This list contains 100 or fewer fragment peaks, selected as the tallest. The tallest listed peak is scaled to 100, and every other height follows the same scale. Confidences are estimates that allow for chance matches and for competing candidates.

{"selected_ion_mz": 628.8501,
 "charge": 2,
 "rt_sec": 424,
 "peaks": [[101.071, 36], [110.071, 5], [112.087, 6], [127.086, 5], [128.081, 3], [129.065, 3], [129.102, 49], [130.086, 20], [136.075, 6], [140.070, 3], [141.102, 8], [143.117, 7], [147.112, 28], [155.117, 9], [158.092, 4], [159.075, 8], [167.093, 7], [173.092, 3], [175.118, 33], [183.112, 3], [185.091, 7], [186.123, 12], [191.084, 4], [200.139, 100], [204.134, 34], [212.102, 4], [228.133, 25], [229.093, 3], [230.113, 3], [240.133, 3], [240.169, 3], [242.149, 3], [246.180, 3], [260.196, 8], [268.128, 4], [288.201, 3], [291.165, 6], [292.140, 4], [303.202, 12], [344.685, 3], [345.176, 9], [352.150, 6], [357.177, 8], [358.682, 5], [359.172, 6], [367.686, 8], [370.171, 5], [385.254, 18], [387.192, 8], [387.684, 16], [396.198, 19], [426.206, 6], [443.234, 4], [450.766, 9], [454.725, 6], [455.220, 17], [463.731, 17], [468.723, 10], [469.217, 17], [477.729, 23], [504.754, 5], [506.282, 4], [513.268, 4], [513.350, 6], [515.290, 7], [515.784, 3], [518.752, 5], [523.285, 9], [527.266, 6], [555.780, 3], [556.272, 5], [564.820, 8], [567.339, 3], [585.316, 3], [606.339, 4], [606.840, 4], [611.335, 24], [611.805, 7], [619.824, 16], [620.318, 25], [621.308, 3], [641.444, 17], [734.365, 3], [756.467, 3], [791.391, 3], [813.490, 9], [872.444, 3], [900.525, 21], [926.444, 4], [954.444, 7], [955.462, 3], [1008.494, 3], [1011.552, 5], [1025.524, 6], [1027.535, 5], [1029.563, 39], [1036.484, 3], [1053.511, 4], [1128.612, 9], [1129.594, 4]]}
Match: (cam)-AVESGDKKPLR 0.75
Observed mass: 1255.686 Da
What each peak is:
- a1, 101.071
- R-NH3 immonium, 112.087
- b1, 129.065
- y1-NH3, 158.092
- y1, 175.118
- a2, 200.139
- b2, 228.133
- y2, 288.201
- b3, 357.177
- y3, 385.254
- y8(2+), 450.766
- y9-H2O(2+), 506.282
- y4, 513.350
- y9(2+), 515.290
- y10(2+), 564.820
- y5, 641.444
- y6, 756.467
- y7, 813.490
- b8, 872.444
- y8, 900.525
- y9-H2O, 1011.552
- y9, 1029.563

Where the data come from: Digestion of the proteins employed trypsin. Data were collected with HCD fragmentation on Q Exactive HF.